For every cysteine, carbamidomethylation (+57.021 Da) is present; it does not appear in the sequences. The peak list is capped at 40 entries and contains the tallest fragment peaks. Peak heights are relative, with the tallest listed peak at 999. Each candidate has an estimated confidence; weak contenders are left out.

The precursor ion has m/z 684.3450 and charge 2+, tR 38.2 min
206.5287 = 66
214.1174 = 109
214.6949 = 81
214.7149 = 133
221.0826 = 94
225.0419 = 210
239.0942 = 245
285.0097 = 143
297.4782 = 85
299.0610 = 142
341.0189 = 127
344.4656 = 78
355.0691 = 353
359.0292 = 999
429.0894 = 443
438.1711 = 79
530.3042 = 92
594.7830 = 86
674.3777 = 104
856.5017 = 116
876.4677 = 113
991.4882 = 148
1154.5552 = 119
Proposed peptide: VNYDTTESK(ac)LR [0.90]
Modified residues: acetylation on K9
Share of listed intensity explained: 14%
Bond coverage: 4 of 10
Protein's organism: Homo sapiens
Precursor neutral mass: 1366.675 Da
Order taken from the database: V1-N2, E7-R11
Ion assignments:
206.5287 = 66 (?)
214.1174 = 109 (b2)
214.6949 = 81 (?)
214.7149 = 133 (?)
221.0826 = 94 (?)
225.0419 = 210 (?)
239.0942 = 245 (?)
285.0097 = 143 (?)
297.4782 = 85 (?)
299.0610 = 142 (?)
341.0189 = 127 (?)
344.4656 = 78 (?)
355.0691 = 353 (?)
359.0292 = 999 (?)
429.0894 = 443 (?)
438.1711 = 79 (?)
530.3042 = 92 (?)
594.7830 = 86 (?)
674.3777 = 104 (y5)
856.5017 = 116 (?)
876.4677 = 113 (y7)
991.4882 = 148 (y8)
1154.5552 = 119 (y9)

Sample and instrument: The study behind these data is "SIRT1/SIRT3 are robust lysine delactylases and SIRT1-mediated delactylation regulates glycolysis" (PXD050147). The sample under study is from Homo sapiens. Digestion: trypsin. The instrument in this experiment was Q Exactive HF; ions were fragmented by HCD.